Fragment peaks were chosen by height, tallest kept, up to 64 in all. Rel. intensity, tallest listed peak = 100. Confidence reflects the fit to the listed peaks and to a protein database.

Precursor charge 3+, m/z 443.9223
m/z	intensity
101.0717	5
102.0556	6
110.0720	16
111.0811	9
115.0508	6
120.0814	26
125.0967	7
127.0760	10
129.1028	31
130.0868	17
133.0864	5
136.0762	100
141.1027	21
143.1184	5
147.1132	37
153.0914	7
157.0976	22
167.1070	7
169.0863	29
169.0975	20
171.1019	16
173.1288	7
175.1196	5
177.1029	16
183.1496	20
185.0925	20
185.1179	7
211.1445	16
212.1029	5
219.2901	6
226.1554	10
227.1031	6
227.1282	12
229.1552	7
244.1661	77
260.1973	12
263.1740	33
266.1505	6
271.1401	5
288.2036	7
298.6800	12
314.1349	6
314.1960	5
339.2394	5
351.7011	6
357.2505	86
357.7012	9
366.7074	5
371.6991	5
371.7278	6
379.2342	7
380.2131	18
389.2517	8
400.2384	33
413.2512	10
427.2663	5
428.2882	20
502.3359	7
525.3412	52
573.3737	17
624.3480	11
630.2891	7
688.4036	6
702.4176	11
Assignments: [(101.0717, "a1"), (129.1028, "y1-H2O"), (130.0868, "y1-NH3"), (136.0762, "immonium Y"), (147.1132, "y1"), (212.1029, "b2-H2O"), (260.1973, "y2"), (263.1740, "y5^2+"), (266.1505, "internal-PAP"), (339.2394, "y3-H2O"), (357.2505, "y3"), (379.2342, "internal-PAPL"), (413.2512, "internal-K(+114.04)GL"), (428.2882, "y4"), (525.3412, "y5"), (624.3480, "b5-H2O"), (688.4036, "y6")]
Peptide call: QTK(+114.04)GLYPAPLK
Certainty: very high
Mods: a diglycine remnant of ubiquitin on K3; Monoisotopic mass: 1328.7452 Da; Error: -0.1 ppm; Matched intensity: 43%; Backbone bonds with an ion: 6 of 10; Residues the ladder does not order: Q1-L5

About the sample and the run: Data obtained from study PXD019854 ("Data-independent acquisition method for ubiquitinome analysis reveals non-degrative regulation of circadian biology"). Sampled organism(s): Homo sapiens. Recorded for this sample: strain: U2OS; material: cells; treatment: MG132 (proteasome inhibitor); dose: 10 µM; time: 4 h; medium: DMEM with 10% fetal bovine serum; extract: diGly (K-ε-GG) antibody enrichment; fraction: pool P2. Enzyme: trypsin. Acquisition: HCD on Q Exactive.